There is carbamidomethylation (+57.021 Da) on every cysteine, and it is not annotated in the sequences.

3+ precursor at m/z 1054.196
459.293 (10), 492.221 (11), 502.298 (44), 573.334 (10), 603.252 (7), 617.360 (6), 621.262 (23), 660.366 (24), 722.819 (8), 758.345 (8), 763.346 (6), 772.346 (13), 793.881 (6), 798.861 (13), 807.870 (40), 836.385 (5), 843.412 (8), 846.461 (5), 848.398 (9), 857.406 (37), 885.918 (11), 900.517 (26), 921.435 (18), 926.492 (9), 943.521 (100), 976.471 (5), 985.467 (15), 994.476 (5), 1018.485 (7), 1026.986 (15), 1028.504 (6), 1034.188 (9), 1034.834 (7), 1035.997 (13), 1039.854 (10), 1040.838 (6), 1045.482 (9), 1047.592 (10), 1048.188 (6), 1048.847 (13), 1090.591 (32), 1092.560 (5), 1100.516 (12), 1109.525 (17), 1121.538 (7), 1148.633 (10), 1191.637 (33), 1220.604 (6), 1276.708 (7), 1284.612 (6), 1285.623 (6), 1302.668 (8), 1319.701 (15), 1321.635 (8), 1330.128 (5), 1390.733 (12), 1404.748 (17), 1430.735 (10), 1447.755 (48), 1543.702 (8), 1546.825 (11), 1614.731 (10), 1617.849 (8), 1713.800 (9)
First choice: EGPAHEPKFQYCVAVGAQTFPSVSAPSK(+43.01)K (confidence 90%)
Modifications: carbamylation on K28 | Chemical formula: C141H214N38O43S | Bonds covered: 17 of 28 | Species: Homo sapiens | Neutral mass: 3159.566 Da | Order not fixed by the main ion series: E1-H5, P7-Q10, S22-V23, P26-K29
Matched peaks: b5 at 492.221 | y4 at 502.298 | y5 at 573.334 | b6-H2O at 603.252 | b6 at 621.262 | y6 at 660.366 | b12++ at 722.819 | b13-H2O++ at 763.346 | b13++ at 772.346 | b14-H2O++ at 798.861 | b14++ at 807.870 | y8 at 846.461 | b15-H2O++ at 848.398 | b15++ at 857.406 | b16++ at 885.918 | b17++ at 921.435 | y9-NH3 at 926.492 | y9 at 943.521 | b18++ at 985.467 | b19-H2O++ at 1026.986 | b19++ at 1035.997 | precursor-H2O+++ at 1048.188 | y10 at 1090.591 | b20-H2O++ at 1100.516 | b20++ at 1109.525 | b10 at 1121.538 | y11 at 1191.637 | b11 at 1284.612 | b11 13C at 1285.623 | y12-NH3 at 1302.668 | y12 at 1319.701 | b25++ at 1330.128 | y13 at 1390.733 | y14-NH3 at 1430.735 | y14 at 1447.755 | b13 at 1543.702 | y15 at 1546.825 | b14 at 1614.731 | y16 at 1617.849 | b15 at 1713.800

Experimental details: The sample comes from Homo sapiens. Recorded for this sample: strain: HEK-293T; material: cells. Protease for the digest: trypsin. Spectra were recorded on Q Exactive using HCD fragmentation.